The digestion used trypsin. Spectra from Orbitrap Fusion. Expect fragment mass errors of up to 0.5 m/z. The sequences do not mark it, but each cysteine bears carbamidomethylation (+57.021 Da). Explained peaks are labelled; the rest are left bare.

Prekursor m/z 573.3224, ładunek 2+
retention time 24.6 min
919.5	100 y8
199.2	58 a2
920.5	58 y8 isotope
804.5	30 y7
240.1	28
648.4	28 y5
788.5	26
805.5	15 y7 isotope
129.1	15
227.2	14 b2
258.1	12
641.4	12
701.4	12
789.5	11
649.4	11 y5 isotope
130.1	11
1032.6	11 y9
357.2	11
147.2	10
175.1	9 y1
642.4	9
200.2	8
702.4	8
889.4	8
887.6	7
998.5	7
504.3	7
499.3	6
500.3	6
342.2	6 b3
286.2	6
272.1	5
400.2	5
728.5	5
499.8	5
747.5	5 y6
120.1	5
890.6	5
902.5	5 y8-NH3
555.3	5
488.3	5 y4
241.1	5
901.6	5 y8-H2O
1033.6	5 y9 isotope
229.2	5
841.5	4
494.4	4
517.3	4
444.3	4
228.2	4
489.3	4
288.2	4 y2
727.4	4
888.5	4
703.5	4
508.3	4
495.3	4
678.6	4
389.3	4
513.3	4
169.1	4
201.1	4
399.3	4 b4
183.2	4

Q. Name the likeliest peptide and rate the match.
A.
1. LIDGVCTVIR	0.99